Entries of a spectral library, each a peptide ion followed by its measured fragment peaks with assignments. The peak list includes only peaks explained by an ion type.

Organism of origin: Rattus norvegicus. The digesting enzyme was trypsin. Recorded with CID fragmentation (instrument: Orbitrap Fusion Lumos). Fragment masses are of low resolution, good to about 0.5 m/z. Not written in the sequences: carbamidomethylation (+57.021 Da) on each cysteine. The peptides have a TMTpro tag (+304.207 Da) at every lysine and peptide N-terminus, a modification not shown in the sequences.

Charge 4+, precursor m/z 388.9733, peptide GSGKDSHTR
    251.12; 453 = y4^2
    276.44; 172 = y2
    413.48; 126 = y3
    414.58; 23 = y3 M+1
    460.91; 138 = b4-H2O^2
    470.05; 227 = b4^2
    500.38; 70 = y4
    501.36; 17 = y4 M+1
    506.43; 39 = b3
    527.48; 999 = b5^2
    571.02; 156 = b6^2
    596.42; 23 = y8^2
    615.36; 71 = y5
    616.34; 30 = y5 M+1
Confidence in the match: secure

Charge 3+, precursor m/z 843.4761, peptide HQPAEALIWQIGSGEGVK
    451.31; 544 = y1
    452.23; 108 = y1 M+1
    526.41; 183 = b7^2
    550.44; 127 = y2
    583.11; 236 = b8^2
    607.44; 303 = y3
    608.40; 132 = y3 M+1
    676.13; 148 = b9^2
    736.47; 106 = y4
    740.14; 588 = b10^2
    793.47; 233 = y5
    794.45; 127 = y5 M+1
    796.70; 684 = b11^2
    825.25; 394 = b12^2
    831.96; 141 = y13^2
    868.77; 219 = b13^2
    880.51; 150 = y6
    881.50; 76 = y6 M+1
    937.52; 439 = y7
    952.62; 72 = b15-H2O^2
    961.85; 653 = b15^2
    990.33; 234 = b16^2
    1039.91; 999 = b17^2
    1050.54; 106 = y8
    1051.61; 119 = b7
    1164.67; 102 = b8
    1165.69; 82 = b8 M+1
    1178.69; 80 = y9
Confidence in the match: secure

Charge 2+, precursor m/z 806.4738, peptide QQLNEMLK
    433.30; 172 = b1
    451.30; 559 = y1
    561.39; 156 = b2
    564.40; 179 = y2
    674.41; 145 = b3
    677.41; 115 = y3-H2O
    695.41; 179 = y3
    770.40; 113 = b4-H2O
    788.45; 999 = b4
    789.44; 166 = b4 M+1
    797.45; 387 = prec-H2O^2
    824.47; 101 = y4
    917.50; 218 = b5
    938.52; 234 = y5
    1048.52; 240 = b6
    1051.65; 153 = y6
    1161.60; 341 = b7
    1179.66; 197 = y7
Confidence in the match: secure

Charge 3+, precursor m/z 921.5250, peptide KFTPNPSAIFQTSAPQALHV
    493.57; 124 = b3^2
    599.08; 488 = b5^2
    646.38; 128 = y6-H2O
    664.39; 470 = y6
    726.65; 463 = b8^2
    783.25; 999 = b9^2
    822.48; 148 = y8
    856.80; 396 = b10^2
    889.50; 129 = y17^2
    971.41; 247 = b12^2
    985.65; 141 = b3
    1196.80; 147 = b5
Confidence in the match: secure